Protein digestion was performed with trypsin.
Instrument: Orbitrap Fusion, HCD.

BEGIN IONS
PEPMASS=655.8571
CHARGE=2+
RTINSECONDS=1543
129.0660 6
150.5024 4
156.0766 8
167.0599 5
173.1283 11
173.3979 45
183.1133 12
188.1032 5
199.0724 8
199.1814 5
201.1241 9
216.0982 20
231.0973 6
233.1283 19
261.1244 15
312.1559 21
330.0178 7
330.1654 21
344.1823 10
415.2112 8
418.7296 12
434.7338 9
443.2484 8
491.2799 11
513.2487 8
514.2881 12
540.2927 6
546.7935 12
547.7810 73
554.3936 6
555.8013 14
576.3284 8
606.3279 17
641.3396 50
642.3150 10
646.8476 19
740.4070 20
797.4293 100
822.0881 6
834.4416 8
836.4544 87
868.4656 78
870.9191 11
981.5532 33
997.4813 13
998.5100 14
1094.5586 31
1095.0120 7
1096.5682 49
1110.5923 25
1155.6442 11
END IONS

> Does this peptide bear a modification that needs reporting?
No, none to report.

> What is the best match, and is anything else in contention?
VTELAGVTIDRH (confident)

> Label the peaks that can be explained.
ion	m/z
int(AG)	129.07
y1	156.08
a2	173.13
b2-H2O	183.11
b2	201.12
int(TE)	231.10
b3-H2O	312.16
b3	330.17
int(TEL)	344.18
y8²⁺	434.73
b4	443.25
y9²⁺	491.28
b5	514.29
y4	540.29
y10-H2O²⁺	546.79
y10²⁺	555.80
y11²⁺	606.33
y5	641.34
p-H2O²⁺	646.85
y6	740.41
y7	797.43
y8	868.47
y9	981.55
y10	1110.59
b11	1155.64

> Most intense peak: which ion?
It is y7 at m/z 797.4293: the last 7 residues (GVTIDRH), charge 1+.